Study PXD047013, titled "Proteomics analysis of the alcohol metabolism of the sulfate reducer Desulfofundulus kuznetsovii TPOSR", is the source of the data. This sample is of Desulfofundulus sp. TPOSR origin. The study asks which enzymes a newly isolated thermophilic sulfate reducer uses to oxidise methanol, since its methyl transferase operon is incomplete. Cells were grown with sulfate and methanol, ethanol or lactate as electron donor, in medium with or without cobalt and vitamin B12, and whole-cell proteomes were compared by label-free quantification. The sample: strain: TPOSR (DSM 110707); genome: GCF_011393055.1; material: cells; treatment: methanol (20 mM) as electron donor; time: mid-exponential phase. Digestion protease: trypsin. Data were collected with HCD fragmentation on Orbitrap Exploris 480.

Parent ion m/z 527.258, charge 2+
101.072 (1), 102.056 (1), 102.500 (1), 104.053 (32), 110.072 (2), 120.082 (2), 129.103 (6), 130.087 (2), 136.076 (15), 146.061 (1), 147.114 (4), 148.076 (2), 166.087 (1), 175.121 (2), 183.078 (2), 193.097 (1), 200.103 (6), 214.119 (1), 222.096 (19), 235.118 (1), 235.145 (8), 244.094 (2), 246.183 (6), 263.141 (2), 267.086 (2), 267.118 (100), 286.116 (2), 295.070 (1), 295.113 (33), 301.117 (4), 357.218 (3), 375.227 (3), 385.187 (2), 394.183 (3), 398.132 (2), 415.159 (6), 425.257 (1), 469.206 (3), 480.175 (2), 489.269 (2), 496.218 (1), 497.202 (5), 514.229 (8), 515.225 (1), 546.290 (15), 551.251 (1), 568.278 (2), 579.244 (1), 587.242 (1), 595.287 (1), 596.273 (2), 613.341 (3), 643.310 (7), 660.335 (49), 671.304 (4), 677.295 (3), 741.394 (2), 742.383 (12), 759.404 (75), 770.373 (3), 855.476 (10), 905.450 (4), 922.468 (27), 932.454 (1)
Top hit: MYVNGNEVK (99%)
Modified residues: none
Chemical formula: C45H72N12O15S
Backbone bonds with an ion: 8 of 8
Source protein: Rhodanese-related sulfurtransferase (SAMN02745219_00175, A0A1M6AJZ1)
Residues: 30-38
Precursor neutral mass: 1052.501 Da
Labelled peaks:
101.072 1 unknown
102.056 1 immonium E
102.500 1 unknown
104.053 32 immonium M
110.072 2 unknown
120.082 2 unknown
129.103 6 y1-H2O
130.087 2 y1-NH3
136.076 15 immonium Y
146.061 1 unknown
147.114 4 y1
148.076 2 unknown
166.087 1 unknown
175.121 2 unknown
183.078 2 unknown
193.097 1 unknown
200.103 6 unknown
214.119 1 VN internal
222.096 19 unknown
235.118 1 unknown
235.145 8 YV-CO internal
244.094 2 NE internal
246.183 6 y2
263.141 2 YV internal
267.086 2 unknown
267.118 100 a2
286.116 2 NGN internal
295.070 1 unknown
295.113 33 b2
301.117 4 GNE internal
357.218 3 y3-H2O
375.227 3 y3
385.187 2 VNGN internal
394.183 3 b3
398.132 2 unknown
415.159 6 NGNE internal
425.257 1 unknown
469.206 3 unknown
480.175 2 unknown
489.269 2 y4
496.218 1 unknown
497.202 5 unknown
514.229 8 unknown
515.225 1 unknown
546.290 15 y5
551.251 1 unknown
568.278 2 unknown
579.244 1 unknown
587.242 1 unknown
595.287 1 unknown
596.273 2 unknown
613.341 3 unknown
643.310 7 y6-NH3
660.335 49 y6
671.304 4 unknown
677.295 3 unknown
741.394 2 y7-H2O
742.383 12 y7-NH3
759.404 75 y7
770.373 3 unknown
855.476 10 unknown
905.450 4 y8-NH3
922.468 27 y8
932.454 1 unknown